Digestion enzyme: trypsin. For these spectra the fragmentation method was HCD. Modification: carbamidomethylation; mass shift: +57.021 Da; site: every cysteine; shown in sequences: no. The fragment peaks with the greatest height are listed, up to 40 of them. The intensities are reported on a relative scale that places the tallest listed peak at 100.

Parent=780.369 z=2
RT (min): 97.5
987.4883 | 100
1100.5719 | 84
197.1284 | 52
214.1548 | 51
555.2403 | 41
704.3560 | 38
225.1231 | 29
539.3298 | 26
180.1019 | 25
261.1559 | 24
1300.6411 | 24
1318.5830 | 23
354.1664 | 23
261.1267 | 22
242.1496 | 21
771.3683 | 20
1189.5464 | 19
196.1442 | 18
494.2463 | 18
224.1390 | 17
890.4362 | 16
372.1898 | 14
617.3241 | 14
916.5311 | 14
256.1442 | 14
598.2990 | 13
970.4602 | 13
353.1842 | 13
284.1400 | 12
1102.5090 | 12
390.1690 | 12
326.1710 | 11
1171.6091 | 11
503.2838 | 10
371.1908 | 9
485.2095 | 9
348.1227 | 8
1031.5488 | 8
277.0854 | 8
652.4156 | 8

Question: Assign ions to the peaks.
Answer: 214.15 = a2, 224.14 = b2-H2O, 225.12 = b2-NH3, 242.15 = b2, 256.14 = internal-PW-CO, 261.16 = y2, 284.14 = internal-PW, 353.18 = b3-H2O, 354.17 = b3-NH3, 371.19 = b3, 372.19 = y3-H2O, 494.25 = y8^2+, 503.28 = y4, 555.24 = b5-H2O, 598.30 = internal-PWSNI, 617.32 = y5, 704.36 = y6, 771.37 = prec-H2O^2+, 890.44 = y7, 970.46 = y8-NH3, 987.49 = y8, 1102.51 = y9, 1189.55 = y10, 1318.58 = y11

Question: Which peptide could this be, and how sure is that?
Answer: QLESDPWSNIENK, 99%